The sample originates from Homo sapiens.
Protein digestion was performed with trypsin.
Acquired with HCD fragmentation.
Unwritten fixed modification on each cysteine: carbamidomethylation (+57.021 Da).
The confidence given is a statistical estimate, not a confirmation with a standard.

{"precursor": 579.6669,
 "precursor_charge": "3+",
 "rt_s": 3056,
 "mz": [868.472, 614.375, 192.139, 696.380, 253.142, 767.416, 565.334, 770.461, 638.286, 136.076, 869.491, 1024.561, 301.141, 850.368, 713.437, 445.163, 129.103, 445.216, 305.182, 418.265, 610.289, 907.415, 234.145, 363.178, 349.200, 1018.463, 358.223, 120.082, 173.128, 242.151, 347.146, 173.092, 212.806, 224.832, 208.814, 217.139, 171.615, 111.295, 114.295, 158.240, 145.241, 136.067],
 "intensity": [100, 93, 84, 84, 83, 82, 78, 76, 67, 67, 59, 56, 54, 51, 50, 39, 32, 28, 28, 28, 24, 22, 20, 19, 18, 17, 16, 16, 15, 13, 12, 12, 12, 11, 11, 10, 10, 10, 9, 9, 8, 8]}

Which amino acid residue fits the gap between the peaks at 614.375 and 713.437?
A gap of 99.062 fits valine (V), residue mass 99.068.

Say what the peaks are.
120.08 imm F, 129.10 y1-H2O, 173.09 internal-TA, 234.15 y2, 242.15 internal-LQ, 305.18 y3, 418.27 y4, 565.33 y5, 614.38 b5, 696.38 y6, 713.44 b6, 767.42 y7, 770.46 b7, 868.47 y8, 1024.56 y10

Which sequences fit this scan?
KMLQLVGVTAMFIASK (0.99)